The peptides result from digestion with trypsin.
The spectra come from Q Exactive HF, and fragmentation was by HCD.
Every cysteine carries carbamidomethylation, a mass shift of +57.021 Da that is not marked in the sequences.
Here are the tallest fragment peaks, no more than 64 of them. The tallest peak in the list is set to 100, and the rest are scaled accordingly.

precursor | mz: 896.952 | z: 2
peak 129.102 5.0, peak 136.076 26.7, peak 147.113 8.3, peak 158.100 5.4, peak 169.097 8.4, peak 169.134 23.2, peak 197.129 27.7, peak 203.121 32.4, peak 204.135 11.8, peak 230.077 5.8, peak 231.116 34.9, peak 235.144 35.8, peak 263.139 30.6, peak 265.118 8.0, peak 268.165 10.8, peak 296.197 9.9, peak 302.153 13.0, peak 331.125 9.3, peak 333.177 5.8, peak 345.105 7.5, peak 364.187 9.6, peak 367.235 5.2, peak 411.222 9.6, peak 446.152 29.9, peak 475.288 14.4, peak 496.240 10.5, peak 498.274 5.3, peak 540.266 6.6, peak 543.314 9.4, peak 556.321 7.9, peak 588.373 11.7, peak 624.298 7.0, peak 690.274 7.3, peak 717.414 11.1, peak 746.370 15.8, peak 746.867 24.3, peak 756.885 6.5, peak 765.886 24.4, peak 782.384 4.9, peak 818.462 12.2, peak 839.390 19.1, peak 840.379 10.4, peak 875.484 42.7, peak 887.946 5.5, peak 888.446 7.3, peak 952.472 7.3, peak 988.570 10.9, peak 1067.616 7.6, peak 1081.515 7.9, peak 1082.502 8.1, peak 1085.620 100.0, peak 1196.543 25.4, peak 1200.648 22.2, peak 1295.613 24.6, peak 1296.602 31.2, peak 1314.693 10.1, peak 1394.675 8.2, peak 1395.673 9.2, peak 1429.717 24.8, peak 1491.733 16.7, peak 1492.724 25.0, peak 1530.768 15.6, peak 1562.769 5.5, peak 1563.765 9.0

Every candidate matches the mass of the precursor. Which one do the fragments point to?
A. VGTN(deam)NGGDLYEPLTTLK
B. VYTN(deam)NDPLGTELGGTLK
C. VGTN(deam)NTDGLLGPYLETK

VYTN(deam)NDPLGTELGGTLK (B).

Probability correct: 0.95
Could also be: VYTNN(deam)DPLGTELGGTLK [0.05]
Assigned peaks, assuming the first: 129.102 y1-H2O | 136.076 Y immonium | 147.113 y1 | 230.077 N(deam)N internal | 235.144 a2 | 263.139 b2 | 265.118 YT internal | 268.165 PLG internal | 331.125 TN(deam)N internal | 345.105 N(deam)ND internal | 364.187 b3 | 446.152 TN(deam)ND internal | 475.288 y5 | 543.314 y11++ | 588.373 y6 | 690.274 b6-H2O | 717.414 y7 | 756.885 y15-H2O++ | 765.886 y15++ | 818.462 y8 | 875.484 y9 | 887.946 parent-H2O++ | 888.446 parent-NH3++ | 988.570 y10 | 1067.616 y11-H2O | 1085.620 y11 | 1200.648 y12 | 1314.693 y13 | 1429.717 y14 | 1530.768 y15